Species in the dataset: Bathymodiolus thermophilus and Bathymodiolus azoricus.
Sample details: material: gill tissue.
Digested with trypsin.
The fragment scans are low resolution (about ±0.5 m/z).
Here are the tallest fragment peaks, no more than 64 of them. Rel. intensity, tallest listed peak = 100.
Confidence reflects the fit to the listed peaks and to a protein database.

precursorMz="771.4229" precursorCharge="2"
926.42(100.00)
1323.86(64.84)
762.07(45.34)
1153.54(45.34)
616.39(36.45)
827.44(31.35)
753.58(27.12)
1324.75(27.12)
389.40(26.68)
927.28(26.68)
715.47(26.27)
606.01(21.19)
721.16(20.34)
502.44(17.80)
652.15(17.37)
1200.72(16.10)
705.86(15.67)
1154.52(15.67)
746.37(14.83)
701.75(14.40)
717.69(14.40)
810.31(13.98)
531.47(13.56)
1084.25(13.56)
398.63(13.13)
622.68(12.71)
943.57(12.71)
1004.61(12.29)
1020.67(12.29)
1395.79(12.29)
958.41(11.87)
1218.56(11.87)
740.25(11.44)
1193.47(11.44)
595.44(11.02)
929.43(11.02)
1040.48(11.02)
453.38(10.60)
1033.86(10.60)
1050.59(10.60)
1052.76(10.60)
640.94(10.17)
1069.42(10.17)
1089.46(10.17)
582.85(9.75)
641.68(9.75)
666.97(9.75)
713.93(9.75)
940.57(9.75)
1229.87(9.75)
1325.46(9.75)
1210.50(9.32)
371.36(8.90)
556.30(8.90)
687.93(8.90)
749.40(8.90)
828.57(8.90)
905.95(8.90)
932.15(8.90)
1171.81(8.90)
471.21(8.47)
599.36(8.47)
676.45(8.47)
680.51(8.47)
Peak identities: 389.40 y4, 502.44 y5 +L, 616.39 y6 +N, 715.47 y7 +V, 943.57 y9 +DL, 1200.72 y11 +EQ, 471.21 b4, 599.36 b5 +Q, 827.44 b7 +DL, 926.42 b8 +V, 1040.48 b9 +N, 1153.54 b10 +L, 1210.50 b11 +G, 1323.86 b12 +I, 371.36 y4-H2O, 453.38 b4-H2O, 762.07 precursor-H2O 2+, 927.28 b8 iso1, 1154.52 b10 iso1, 1324.75 b12 iso1
Ranked matches: {"DILEQDLVNLGISI": "secure"}
Modified residues: none
Formula: C68H116N16O24
Calculated monoisotopic mass: 1540.8348 Da
Share of listed intensity explained: 51%
Backbone bonds with an ion: 9 of 13
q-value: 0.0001
Precursor neutral mass: 1540.831 Da